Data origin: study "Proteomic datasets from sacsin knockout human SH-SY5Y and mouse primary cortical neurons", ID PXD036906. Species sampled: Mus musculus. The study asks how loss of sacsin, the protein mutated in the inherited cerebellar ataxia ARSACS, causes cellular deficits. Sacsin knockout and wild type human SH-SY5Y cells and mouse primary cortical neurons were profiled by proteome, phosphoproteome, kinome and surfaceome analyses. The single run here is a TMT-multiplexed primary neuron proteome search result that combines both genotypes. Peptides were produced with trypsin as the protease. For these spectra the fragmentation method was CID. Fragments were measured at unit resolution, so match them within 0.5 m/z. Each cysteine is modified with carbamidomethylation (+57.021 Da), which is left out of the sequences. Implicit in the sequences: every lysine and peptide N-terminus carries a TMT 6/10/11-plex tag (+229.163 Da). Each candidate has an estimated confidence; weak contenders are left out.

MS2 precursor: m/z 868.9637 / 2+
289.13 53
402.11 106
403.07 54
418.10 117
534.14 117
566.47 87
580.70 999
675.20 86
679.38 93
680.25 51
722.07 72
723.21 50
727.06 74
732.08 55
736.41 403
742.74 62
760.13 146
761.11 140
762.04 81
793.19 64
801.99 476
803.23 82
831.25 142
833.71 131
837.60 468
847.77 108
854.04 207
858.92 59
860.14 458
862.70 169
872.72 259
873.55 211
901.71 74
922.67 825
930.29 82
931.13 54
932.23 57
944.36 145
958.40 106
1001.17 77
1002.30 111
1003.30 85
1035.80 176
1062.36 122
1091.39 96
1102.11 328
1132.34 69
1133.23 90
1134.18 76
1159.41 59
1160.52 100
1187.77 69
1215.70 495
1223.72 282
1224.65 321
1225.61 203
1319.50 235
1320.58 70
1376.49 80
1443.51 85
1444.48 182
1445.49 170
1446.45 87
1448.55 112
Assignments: y2 at 289.13, y3 at 418.10, y6 at 793.19, y9 at 1062.36, y12 at 1376.49, b4 at 675.20, b5 at 732.08, b6 at 831.25, b7 at 944.36, b8 at 1091.39, b10 at 1319.50, b11 at 1448.55, a3 at 534.14, precursor-H2O++ at 860.14, b10 isotope at 1320.58
Putative peptide: MNSLGVLFLDENR (0.90)
Mods: only the fixed ones | Formula: C73[13C]4H126N19[15N]O23S | Theoretical neutral mass: 1735.9130 Da | Matched intensity: 18% | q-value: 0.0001 | Source protein: Growth/differentiation factor 10 (Gdf10, P97737) | Location: 446-458 | Taxon: Mus musculus | Measured neutral mass: 1735.913 Da | Order not shown by the fragments: N2-L4, L9-D10, N12-R13